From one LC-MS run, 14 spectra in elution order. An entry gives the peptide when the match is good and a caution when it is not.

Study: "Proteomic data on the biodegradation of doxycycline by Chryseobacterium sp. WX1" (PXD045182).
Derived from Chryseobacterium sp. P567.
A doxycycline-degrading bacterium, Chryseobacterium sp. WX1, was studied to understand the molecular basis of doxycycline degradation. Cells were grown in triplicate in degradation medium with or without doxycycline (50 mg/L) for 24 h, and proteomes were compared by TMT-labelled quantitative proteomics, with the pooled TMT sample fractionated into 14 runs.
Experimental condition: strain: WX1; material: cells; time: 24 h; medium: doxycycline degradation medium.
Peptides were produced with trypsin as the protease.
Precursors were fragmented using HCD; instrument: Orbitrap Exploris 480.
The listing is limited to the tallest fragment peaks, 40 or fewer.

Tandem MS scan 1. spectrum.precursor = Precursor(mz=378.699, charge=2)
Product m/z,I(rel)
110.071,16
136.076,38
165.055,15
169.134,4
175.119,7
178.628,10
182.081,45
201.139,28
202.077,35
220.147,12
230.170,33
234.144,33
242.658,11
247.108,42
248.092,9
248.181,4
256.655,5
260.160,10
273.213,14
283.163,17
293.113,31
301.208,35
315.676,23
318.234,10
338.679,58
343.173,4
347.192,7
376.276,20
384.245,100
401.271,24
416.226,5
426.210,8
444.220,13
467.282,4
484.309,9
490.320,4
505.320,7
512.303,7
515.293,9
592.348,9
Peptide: unassigned

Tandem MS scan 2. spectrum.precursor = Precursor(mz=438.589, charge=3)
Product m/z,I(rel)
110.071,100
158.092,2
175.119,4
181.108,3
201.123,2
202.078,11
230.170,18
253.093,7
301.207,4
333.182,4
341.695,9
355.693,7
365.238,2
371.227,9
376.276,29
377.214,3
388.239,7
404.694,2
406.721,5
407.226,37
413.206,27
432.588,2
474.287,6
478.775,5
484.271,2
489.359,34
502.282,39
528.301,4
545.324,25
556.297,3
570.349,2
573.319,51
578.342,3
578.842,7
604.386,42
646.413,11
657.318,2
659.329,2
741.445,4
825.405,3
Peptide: (+229.16)-ASNAHDIK(+229.16)
Confidence: 0.95
Mods: a TMT 6/10/11-plex tag on the N-terminus and a TMT 6/10/11-plex tag on K8
Protein match: NUDIX domain-containing protein (EU348_20680, A0A411DSW7)
Fragment ions:
376.28 → y1
489.36 → y2
604.39 → y3
741.45 → y4
371.23 → y4^2
301.21 → b1
388.24 → b2
502.28 → b3
573.32 → b4
355.69 → b5^2
825.41 → b6
413.21 → b6^2
484.27 → b3-H2O
556.30 → b4-NH3
404.69 → b6-NH3^2
474.29 → a3
545.32 → a4
432.59 → prec-H2O^3
253.09 → int(HD)
110.07 → imm(H)
230.17 → whole tag

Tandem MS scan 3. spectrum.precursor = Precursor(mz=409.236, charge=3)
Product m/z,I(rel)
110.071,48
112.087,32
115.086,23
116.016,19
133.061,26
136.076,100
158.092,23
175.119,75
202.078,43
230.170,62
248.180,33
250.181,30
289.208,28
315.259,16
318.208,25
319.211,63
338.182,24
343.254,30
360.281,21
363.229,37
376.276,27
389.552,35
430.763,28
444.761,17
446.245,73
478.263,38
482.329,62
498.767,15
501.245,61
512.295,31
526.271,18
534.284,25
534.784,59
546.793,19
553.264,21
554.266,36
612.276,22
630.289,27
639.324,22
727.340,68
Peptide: (+229.16)-IRPEYYR
Confidence: 0.95
Mods: a TMT 6/10/11-plex tag on the N-terminus
Fragment ions:
175.12 → y1
338.18 → y2
501.25 → y3
630.29 → y4
727.34 → y5
343.25 → b1
250.18 → b2^2
363.23 → b4^2
444.76 → b5^2
158.09 → y1-NH3
612.28 → y4-H2O
482.33 → b2-NH3
315.26 → a1
112.09 → imm(R-NH3)
136.08 → imm(Y)
230.17 → whole tag

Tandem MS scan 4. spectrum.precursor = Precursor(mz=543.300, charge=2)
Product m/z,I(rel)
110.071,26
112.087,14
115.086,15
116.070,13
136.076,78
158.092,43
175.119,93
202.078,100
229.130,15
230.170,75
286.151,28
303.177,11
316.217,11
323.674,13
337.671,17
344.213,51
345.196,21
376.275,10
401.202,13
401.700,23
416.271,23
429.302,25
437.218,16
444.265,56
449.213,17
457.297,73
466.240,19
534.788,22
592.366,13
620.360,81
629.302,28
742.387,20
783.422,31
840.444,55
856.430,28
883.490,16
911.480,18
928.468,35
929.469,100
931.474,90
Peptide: (+229.16)-NLYYGAR
Confidence: 0.90
Mods: a TMT 6/10/11-plex tag on the N-terminus
Fragment ions:
175.12 → y1
303.18 → y3
466.24 → y4
629.30 → y5
742.39 → y6
344.21 → b1
457.30 → b2
620.36 → b3
783.42 → b4
840.44 → b5
911.48 → b6
158.09 → y1-NH3
229.13 → y2-NH3
286.15 → y3-NH3
449.21 → y4-NH3
316.22 → a1
429.30 → a2
592.37 → a3
883.49 → a6
534.79 → prec-NH3^2
112.09 → imm(R-NH3)
136.08 → imm(Y)
230.17 → whole tag

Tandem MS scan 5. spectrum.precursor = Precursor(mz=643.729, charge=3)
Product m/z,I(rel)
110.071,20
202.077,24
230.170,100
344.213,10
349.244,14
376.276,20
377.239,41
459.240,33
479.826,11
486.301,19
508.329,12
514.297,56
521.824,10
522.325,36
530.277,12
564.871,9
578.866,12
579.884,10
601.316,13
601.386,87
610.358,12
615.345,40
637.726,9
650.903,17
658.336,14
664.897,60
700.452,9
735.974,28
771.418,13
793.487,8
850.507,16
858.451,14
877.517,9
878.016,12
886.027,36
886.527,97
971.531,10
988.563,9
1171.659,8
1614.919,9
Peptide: (+229.16)-NDAAGLSLK(+229.16)PQK(+229.16)
Confidence: 0.99
Mods: a TMT 6/10/11-plex tag on the N-terminus, a TMT 6/10/11-plex tag on K9 and a TMT 6/10/11-plex tag on K12
Protein match: histidine kinase (EU348_19905, A0A411DSI3)
Fragment ions:
376.28 → y1
601.39 → y3
479.83 → y4^2
579.88 → y6^2
700.45 → y9^2
735.97 → y10^2
793.49 → y11^2
344.21 → b1
459.24 → b2
530.28 → b3
601.32 → b4
658.34 → b5
771.42 → b6
858.45 → b7
971.53 → b8
664.90 → b9^2
637.73 → prec-H2O^3
230.17 → whole tag

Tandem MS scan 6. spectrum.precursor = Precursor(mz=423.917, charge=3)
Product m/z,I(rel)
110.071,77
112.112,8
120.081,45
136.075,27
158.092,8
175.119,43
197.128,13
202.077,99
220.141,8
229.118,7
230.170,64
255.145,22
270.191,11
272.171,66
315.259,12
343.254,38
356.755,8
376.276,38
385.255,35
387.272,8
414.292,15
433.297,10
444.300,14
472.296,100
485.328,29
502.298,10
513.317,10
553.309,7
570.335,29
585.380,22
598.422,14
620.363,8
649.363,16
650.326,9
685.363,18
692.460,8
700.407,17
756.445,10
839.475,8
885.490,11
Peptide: (+229.16)-IEIDGQIPR
Confidence: 0.99
Mods: a TMT 6/10/11-plex tag on the N-terminus
Protein match: Translocation/assembly module TamB (EU348_06300, A0A411DKE7)
Fragment ions:
175.12 → y1
272.17 → y2
385.26 → y3
513.32 → y4
570.34 → y5
685.36 → y6
343.25 → b1
472.30 → b2
585.38 → b3
700.41 → b4
885.49 → b6
158.09 → y1-NH3
255.15 → y2-NH3
553.31 → y5-NH3
315.26 → a1
444.30 → a2
229.12 → int(ID)
230.17 → whole tag

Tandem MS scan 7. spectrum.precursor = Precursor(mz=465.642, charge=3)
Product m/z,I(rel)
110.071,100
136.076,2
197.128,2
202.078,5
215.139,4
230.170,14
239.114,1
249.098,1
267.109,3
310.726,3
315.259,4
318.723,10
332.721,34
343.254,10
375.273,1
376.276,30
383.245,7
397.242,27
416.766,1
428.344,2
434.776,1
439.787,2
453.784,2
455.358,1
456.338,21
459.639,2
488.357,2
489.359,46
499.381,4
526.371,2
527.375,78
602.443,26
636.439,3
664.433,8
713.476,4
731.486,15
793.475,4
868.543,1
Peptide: (+229.16)-IIAHEILK(+229.16)
Confidence: 0.98
Mods: a TMT 6/10/11-plex tag on the N-terminus and a TMT 6/10/11-plex tag on K8
Fragment ions:
376.28 → y1
489.36 → y2
602.44 → y3
731.49 → y4
868.54 → y5
434.78 → y5^2
343.25 → b1
456.34 → b2
527.38 → b3
664.43 → b4
332.72 → b4^2
793.48 → b5
397.24 → b5^2
453.78 → b6^2
713.48 → y4-H2O
315.26 → a1
428.34 → a2
499.38 → a3
636.44 → a4
459.64 → prec-H2O^3
239.11 → int(HE-CO)
249.10 → int(HE-H2O)
267.11 → int(HE)
110.07 → imm(H)
230.17 → whole tag

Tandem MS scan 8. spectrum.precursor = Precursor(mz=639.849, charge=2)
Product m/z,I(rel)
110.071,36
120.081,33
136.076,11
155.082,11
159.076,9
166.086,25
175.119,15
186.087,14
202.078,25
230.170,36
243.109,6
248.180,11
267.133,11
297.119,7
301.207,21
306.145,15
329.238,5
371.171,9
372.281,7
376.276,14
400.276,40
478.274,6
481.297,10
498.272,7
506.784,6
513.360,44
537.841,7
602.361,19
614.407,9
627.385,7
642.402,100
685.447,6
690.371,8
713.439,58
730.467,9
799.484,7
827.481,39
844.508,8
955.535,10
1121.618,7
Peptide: (+229.16)-AVLEANQGTF
Confidence: 0.99
Mods: a TMT 6/10/11-plex tag on the N-terminus
Protein match: Rhodanese-like domain-containing protein (EU348_16500, A0A411DQU1)
Fragment ions:
166.09 → y1
267.13 → y2
301.21 → b1
400.28 → b2
513.36 → b3
642.40 → b4
713.44 → b5
827.48 → b6
955.54 → b7
306.15 → y3-H2O
372.28 → a2
614.41 → a4
685.45 → a5
799.48 → a6
159.08 → int(GT)
186.09 → int(AN)
243.11 → int(NQ)
120.08 → imm(F)
230.17 → whole tag

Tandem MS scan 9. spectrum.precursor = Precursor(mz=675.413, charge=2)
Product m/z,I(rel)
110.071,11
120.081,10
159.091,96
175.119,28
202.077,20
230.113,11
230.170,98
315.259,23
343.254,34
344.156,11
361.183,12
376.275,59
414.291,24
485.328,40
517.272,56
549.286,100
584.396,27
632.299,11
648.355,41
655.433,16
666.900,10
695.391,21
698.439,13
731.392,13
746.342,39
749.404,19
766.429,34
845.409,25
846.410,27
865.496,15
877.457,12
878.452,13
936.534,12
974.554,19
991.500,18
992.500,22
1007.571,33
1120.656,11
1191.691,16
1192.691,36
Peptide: (+229.16)-IAAVAGFDK(+229.16)
Confidence: 0.95
Mods: a TMT 6/10/11-plex tag on the N-terminus and a TMT 6/10/11-plex tag on K9
Fragment ions:
376.28 → y1
695.39 → y4
766.43 → y5
865.50 → y6
936.53 → y7
1007.57 → y8
343.25 → b1
414.29 → b2
485.33 → b3
584.40 → b4
655.43 → b5
974.55 → b8
749.40 → y5-NH3
315.26 → a1
666.90 → prec-NH3^2
120.08 → imm(F)
230.17 → whole tag

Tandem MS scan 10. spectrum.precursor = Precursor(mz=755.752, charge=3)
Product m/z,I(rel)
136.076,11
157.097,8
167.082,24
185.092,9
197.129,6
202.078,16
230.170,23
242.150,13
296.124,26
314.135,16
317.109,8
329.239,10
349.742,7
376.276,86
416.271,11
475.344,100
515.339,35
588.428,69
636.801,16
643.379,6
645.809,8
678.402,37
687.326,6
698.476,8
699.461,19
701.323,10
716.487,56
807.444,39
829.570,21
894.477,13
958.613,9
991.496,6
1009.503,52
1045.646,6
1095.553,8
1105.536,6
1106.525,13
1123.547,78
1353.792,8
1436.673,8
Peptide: (+229.16)-VSVYESDNPSEIQLVK(+229.16)
Confidence: 0.99
Mods: a TMT 6/10/11-plex tag on the N-terminus and a TMT 6/10/11-plex tag on K16
Protein match: DUF2007 domain-containing protein (EU348_22125, A0A411DTK8)
Fragment ions:
376.28 → y1
475.34 → y2
588.43 → y3
716.49 → y4
829.57 → y5
958.61 → y6
1045.65 → y7
329.24 → b1
416.27 → b2
515.34 → b3
678.40 → b4
807.44 → b5
894.48 → b6
1009.50 → b7
1123.55 → b8
1436.67 → b11
698.48 → y4-H2O
699.46 → y4-NH3
991.50 → b7-H2O
1105.54 → b8-H2O
1106.53 → b8-NH3
1095.55 → a8
157.10 → int(PS-CO)
167.08 → int(PS-H2O)
185.09 → int(PS)
242.15 → int(IQ)
296.12 → int(PSE-H2O)
314.14 → int(PSE)
317.11 → int(SDN)
136.08 → imm(Y)
230.17 → whole tag

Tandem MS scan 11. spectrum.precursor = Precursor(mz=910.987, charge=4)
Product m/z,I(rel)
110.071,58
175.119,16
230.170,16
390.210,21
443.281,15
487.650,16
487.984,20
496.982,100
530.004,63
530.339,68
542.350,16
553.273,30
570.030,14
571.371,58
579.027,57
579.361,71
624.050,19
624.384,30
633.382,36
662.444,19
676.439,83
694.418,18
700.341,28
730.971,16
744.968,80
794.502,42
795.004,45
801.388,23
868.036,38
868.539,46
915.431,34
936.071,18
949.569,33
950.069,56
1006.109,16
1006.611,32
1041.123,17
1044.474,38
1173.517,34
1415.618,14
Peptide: (+229.16)-NVVIEK(+229.16)PIHVFYISQNQEENTFYNTR
Confidence: 0.99
Mods: a TMT 6/10/11-plex tag on the N-terminus and a TMT 6/10/11-plex tag on K6
Fragment ions:
175.12 → y1
390.21 → y3
553.27 → y4
700.34 → y5
801.39 → y6
915.43 → y7
1044.47 → y8
1173.52 → y9
1415.62 → y11
443.28 → b2
542.35 → b3
571.37 → b6^2
676.44 → b8^2
744.97 → b9^2
496.98 → b9^3
794.50 → b10^2
530.00 → b10^3
868.04 → b11^2
579.03 → b11^3
949.57 → b12^2
633.38 → b12^3
1006.11 → b13^2
1041.12 → b14-NH3^2
110.07 → imm(H)
230.17 → whole tag
530.34 → b10^3+i
579.36 → b11^3+i
795.00 → b10^2+i
868.54 → b11^2+i
950.07 → b12^2+i
1006.61 → b13^2+i

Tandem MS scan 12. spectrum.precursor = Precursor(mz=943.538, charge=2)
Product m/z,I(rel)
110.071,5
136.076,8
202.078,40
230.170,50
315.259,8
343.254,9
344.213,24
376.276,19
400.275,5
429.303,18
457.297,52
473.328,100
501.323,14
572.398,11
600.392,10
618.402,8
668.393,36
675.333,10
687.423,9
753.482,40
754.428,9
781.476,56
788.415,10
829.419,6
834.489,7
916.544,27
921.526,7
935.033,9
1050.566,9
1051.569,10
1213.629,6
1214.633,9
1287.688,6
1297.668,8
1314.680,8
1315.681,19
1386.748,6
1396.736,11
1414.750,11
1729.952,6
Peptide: (+229.16)-LGTVSFSEYTVPK(+229.16)
Confidence: 0.99
Mods: a TMT 6/10/11-plex tag on the N-terminus and a TMT 6/10/11-plex tag on K13
Protein match: Lipoprotein (EU348_04335, A0A411DJB2)
Fragment ions:
376.28 → y1
473.33 → y2
572.40 → y3
343.25 → b1
400.28 → b2
501.32 → b3
600.39 → b4
687.42 → b5
834.49 → b6
921.53 → b7
1050.57 → b8
1213.63 → b9
1314.68 → b10
315.26 → a1
935.03 → prec-NH3^2
136.08 → imm(Y)
230.17 → whole tag
1051.57 → b8+i
1214.63 → b9+i

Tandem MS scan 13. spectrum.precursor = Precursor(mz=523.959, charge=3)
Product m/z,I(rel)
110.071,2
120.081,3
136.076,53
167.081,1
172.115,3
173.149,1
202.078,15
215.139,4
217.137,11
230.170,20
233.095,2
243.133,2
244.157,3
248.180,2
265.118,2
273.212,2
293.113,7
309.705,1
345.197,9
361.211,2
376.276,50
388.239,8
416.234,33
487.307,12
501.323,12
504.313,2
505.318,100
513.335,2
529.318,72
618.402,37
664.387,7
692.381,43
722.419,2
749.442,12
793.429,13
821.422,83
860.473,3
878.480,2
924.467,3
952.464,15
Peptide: (+229.16)-DAIYEMIEK(+229.16)
Confidence: 0.99
Mods: a TMT 6/10/11-plex tag on the N-terminus and a TMT 6/10/11-plex tag on K9
Fragment ions:
376.28 → y1
505.32 → y2
618.40 → y3
309.71 → y3^2
749.44 → y4
878.48 → y5
345.20 → b1
416.23 → b2
529.32 → b3
692.38 → b4
821.42 → b5
952.46 → b6
487.31 → y2-H2O
244.16 → y2-H2O^2
860.47 → y5-H2O
388.24 → a2
501.32 → a3
664.39 → a4
793.43 → a5
924.47 → a6
215.14 → int(IE-CO)
243.13 → int(IE)
265.12 → int(YE-CO)
293.11 → int(YE)
136.08 → imm(Y)
230.17 → whole tag

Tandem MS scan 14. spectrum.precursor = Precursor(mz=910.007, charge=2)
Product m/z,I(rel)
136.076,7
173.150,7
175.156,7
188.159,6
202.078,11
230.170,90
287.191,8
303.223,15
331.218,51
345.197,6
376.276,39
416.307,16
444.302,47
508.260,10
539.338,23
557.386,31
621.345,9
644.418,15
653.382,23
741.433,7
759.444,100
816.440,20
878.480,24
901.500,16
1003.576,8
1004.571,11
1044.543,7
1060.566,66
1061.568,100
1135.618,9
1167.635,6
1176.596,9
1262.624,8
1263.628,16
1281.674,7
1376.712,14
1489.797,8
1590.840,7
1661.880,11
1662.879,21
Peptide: (+229.16)-TILSDPFYNYK(+229.16)
Confidence: 0.99
Mods: a TMT 6/10/11-plex tag on the N-terminus and a TMT 6/10/11-plex tag on K11
Fragment ions:
376.28 → y1
539.34 → y2
653.38 → y3
816.44 → y4
1060.57 → y6
1262.62 → y8
331.22 → b1
444.30 → b2
557.39 → b3
644.42 → b4
759.44 → b5
741.43 → b5-H2O
303.22 → a1
416.31 → a2
901.50 → prec-NH3^2
136.08 → imm(Y)
230.17 → whole tag